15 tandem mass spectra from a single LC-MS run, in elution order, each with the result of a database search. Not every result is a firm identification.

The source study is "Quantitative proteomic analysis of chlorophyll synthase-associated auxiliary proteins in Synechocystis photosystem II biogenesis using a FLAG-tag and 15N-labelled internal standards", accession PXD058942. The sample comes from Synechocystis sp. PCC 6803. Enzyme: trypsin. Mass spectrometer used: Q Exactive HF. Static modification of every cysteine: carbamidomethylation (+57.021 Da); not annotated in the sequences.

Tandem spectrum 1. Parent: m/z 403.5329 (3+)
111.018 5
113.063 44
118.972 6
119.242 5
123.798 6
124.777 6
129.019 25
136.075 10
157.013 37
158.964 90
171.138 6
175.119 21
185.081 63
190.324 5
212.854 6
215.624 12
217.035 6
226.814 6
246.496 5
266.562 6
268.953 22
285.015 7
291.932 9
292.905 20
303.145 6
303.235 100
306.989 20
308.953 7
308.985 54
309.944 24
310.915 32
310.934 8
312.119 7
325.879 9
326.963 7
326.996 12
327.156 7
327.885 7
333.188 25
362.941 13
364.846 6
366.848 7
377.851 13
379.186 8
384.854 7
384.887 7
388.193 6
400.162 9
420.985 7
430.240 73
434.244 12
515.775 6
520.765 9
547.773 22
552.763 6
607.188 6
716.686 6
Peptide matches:
1. NYRPM(ox)TPGTR	very strong
Peak identities: 136.075 Y immonium | 175.119 y1 | 215.624 y4++ | 333.188 y3 | 379.186 y7-H2O++ | 388.193 y7++ | 430.240 y4 | 515.775 y9-CH4SO++ | 547.773 y9++

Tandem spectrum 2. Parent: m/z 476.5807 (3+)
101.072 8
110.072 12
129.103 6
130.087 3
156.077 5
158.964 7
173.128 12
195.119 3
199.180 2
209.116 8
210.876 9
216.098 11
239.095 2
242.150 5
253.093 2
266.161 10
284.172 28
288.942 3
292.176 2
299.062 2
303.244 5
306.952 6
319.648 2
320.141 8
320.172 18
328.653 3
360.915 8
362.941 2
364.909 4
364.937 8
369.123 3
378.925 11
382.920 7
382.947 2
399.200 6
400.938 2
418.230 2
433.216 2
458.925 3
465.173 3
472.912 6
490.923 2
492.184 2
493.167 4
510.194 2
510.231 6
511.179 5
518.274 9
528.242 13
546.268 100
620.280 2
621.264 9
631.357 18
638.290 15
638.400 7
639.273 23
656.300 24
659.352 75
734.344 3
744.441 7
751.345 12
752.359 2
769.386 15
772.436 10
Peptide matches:
1. RYPELLQEDHK	very strong
Peak identities: 101.072 Q immonium | 110.072 H immonium | 129.103 y1-H2O | 130.087 y1-NH3 | 209.116 b3++ | 242.150 int(LQ) | 253.093 int(DH) | 266.161 y2-H2O | 284.172 y2 | 292.176 a2 | 319.648 y5-H2O++ | 320.141 y5-NH3++ | 320.172 b2 | 328.653 y5++ | 399.200 y3 | 510.194 int(QEDH) | 510.231 y4-H2O | 518.274 a4 | 528.242 y4 | 546.268 b4 | 631.357 a5 | 638.290 y5-H2O | 639.273 y5-NH3 | 656.300 y5 | 659.352 b5 | 744.441 a6 | 752.359 y6-NH3 | 769.386 y6 | 772.436 b6

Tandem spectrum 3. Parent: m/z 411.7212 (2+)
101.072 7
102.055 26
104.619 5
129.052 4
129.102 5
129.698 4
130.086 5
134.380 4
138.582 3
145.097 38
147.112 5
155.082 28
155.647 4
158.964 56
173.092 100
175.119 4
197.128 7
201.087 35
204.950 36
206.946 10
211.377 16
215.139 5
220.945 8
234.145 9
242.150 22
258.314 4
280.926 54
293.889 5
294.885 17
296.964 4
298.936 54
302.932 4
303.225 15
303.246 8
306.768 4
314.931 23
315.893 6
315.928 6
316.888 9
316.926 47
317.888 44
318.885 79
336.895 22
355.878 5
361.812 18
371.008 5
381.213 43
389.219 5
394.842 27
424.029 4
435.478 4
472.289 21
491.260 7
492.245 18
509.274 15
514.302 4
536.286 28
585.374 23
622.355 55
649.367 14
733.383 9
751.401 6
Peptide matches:
1. AEIQFSK	very strong
Peak identities: 101.072 Q immonium | 102.055 E immonium | 129.102 y1-H2O | 130.086 y1-NH3 | 147.112 y1 | 173.092 a2 | 201.087 b2 | 234.145 y2 | 381.213 y3 | 389.219 int(IQF) | 491.260 y4-H2O | 492.245 y4-NH3 | 509.274 y4 | 622.355 y5 | 733.383 y6-H2O | 751.401 y6

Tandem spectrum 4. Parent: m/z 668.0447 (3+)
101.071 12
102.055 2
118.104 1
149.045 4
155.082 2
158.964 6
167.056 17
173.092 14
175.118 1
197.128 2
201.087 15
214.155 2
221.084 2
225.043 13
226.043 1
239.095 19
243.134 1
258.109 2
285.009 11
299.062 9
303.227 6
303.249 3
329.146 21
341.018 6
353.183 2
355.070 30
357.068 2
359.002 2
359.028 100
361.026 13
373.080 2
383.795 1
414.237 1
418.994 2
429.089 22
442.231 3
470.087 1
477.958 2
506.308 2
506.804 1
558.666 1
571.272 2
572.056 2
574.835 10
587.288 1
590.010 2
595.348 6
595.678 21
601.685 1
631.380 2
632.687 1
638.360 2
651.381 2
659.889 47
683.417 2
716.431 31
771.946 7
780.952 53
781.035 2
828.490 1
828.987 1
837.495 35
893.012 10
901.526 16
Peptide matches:
1. AEQIELGIHTARPGVVVGR	very strong
Peak identities: 101.071 Q immonium | 102.055 E immonium | 155.082 int(PG) | 173.092 a2 | 175.118 y1 | 201.087 b2 | 243.134 int(IE) | 258.109 int(EQ) | 329.146 b3 | 414.237 a4 | 442.231 b4 | 506.308 y10++ | 558.666 y16+++ | 571.272 b5 | 574.835 y11++ | 631.380 y12++ | 651.381 y13-NH3++ | 659.889 y13++ | 683.417 y7 | 716.431 y14++ | 771.946 y15-H2O++ | 780.952 y15++ | 828.490 y16-H2O++ | 828.987 y16-NH3++ | 837.495 y16++ | 893.012 y17-NH3++ | 901.526 y17++

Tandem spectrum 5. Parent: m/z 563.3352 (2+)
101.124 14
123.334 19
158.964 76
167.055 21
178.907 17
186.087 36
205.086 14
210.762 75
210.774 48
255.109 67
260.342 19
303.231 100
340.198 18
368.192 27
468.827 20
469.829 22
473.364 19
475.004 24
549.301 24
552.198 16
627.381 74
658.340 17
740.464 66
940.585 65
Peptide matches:
1. GQSLIGPNVIK	strong
Peak identities: 186.087 b2 | 255.109 b3-H2O | 368.192 b4-H2O | 627.381 y6 | 740.464 y7 | 940.585 y9

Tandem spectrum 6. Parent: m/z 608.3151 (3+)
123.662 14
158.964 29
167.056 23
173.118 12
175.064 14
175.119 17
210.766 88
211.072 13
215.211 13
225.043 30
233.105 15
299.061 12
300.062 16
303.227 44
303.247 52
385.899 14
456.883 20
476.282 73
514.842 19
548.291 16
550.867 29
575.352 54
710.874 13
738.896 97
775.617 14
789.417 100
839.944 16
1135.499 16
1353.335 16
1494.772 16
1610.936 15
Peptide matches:
1. SGTTGERPFSDIVTSIR	strong
Peak identities: 175.119 y1 | 476.282 y4 | 575.352 y5 | 738.896 y13++ | 789.417 y14++ | 839.944 y15++ | 1135.499 b11

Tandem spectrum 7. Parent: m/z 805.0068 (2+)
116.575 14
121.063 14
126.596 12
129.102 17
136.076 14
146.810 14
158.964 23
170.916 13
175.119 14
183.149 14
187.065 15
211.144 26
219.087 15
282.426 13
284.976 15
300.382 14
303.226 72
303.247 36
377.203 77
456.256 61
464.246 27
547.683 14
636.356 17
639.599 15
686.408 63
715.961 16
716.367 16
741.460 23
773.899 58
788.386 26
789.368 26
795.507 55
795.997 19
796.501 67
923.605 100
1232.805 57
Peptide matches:
1. RLADLIIKPIVTEK	strong
Peak identities: 129.102 y1-H2O | 183.149 int(PI-CO) | 211.144 int(PI) | 377.203 y3 | 456.256 b4 | 686.408 y6 | 795.507 b7 | 795.997 precursor-H2O++ | 796.501 precursor-NH3++ | 923.605 b8 | 1232.805 b11

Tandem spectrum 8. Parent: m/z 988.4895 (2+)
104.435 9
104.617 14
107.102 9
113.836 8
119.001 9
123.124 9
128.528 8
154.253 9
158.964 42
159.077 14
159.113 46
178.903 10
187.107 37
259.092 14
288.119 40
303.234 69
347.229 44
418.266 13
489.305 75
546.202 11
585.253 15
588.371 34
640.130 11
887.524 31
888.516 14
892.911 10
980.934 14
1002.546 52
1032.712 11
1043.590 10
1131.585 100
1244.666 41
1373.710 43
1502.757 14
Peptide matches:
1. SVTGEEEIEDGELVAASIK	very strong
Peak identities: 159.077 int(TG) | 159.113 a2 | 187.107 b2 | 259.092 int(EE) | 288.119 int(TGE) | 347.229 y3 | 418.266 y4 | 489.305 y5 | 585.253 b6-H2O | 588.371 y6 | 887.524 y9 | 1002.546 y10 | 1131.585 y11 | 1244.666 y12 | 1373.710 y13 | 1502.757 y14

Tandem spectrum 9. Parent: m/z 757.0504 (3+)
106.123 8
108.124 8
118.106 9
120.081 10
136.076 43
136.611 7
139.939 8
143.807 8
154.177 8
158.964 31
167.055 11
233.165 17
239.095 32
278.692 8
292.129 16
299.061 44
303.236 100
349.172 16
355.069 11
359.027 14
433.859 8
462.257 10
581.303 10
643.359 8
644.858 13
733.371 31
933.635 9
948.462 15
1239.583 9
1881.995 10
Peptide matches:
1. FLVNEVQTVYQSQGVDISDK	strong
Peak identities: 120.081 F immonium | 136.076 Y immonium | 233.165 a2 | 349.172 y3 | 462.257 y4 | 733.371 y7 | 948.462 y9 | 1239.583 y11

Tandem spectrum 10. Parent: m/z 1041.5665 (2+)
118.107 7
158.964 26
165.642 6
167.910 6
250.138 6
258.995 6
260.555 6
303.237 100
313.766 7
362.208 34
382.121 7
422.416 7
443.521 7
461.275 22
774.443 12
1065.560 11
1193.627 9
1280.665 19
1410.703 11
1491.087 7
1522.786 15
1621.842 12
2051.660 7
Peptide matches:
1. VVYVVLESQYQSALSAAVR	strong
Peak identities: 362.208 b3 | 461.275 b4 | 774.443 y8 | 1065.560 y10 | 1193.627 y11 | 1280.665 y12 | 1522.786 y14 | 1621.842 y15

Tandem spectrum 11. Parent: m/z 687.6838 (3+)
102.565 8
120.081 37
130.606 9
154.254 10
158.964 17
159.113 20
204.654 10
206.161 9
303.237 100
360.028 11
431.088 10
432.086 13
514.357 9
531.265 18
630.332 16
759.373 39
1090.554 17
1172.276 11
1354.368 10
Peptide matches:
1. SVGSAAEQIQAFLEVNNQR	weak
Peak identities: 120.081 F immonium | 159.113 a2 | 531.265 y4 | 630.332 y5 | 759.373 y6 | 1090.554 y9

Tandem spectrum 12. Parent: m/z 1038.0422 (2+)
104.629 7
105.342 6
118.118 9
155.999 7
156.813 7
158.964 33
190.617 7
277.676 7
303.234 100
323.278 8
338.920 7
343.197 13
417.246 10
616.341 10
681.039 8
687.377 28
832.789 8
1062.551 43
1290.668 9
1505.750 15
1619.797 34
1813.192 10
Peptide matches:
1. ISAAINSEQVFDIAAQEIR	strong
Peak identities: 343.197 b4 | 417.246 y3 | 616.341 y5 | 687.377 y6 | 1062.551 y9 | 1505.750 y13 | 1619.797 y14

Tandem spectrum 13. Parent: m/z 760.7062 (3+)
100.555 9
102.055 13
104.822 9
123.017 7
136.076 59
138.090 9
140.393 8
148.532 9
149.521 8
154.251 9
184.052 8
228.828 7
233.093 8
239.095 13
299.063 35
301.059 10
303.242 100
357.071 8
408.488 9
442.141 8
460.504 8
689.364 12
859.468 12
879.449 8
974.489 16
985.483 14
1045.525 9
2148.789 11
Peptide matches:
1. ITAQAEEIEYSADAVDQWLK	strong
Peak identities: 102.055 E immonium | 136.076 Y immonium | 689.364 y5 | 859.468 y7 | 974.489 y8 | 985.483 b9 | 1045.525 y9

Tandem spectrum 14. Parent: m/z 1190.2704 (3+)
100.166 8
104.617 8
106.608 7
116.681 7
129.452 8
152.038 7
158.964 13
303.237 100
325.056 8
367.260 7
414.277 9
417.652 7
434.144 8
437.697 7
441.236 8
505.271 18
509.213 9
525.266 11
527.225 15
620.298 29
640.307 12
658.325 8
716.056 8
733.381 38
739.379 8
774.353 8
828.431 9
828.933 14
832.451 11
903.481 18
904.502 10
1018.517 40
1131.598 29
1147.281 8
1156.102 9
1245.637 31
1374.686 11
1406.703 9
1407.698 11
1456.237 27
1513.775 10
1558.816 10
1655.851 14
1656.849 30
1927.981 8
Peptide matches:
1. EWGATIVGGNICKPETLSPALENIDAVIDASTAR	strong
Peak identities: 441.236 int(PETL) | 505.271 y5 | 525.266 int(PALEN) | 527.225 b5-H2O | 620.298 y6 | 640.307 b6-H2O | 658.325 b6 | 733.381 y7 | 739.379 b7-H2O | 828.431 y16++ | 828.933 y16++ M+1 | 832.451 y8 | 903.481 y9 | 1018.517 y10 | 1131.598 y11 | 1156.102 y22++ | 1245.637 y12 | 1374.686 y13 | 1406.703 y27++ | 1456.237 y28++ | 1558.816 y15 | 1655.851 y16

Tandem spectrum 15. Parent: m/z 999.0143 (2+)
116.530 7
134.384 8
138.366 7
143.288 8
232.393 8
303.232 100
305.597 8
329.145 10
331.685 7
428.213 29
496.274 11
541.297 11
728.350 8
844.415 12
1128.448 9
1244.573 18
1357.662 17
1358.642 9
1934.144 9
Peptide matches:
1. DVNVLVLGEDVGLYGGSYK	strong
Peak identities: 329.145 b3 | 428.213 b4 | 541.297 b5 | 844.415 y8 | 1244.573 y12 | 1357.662 y13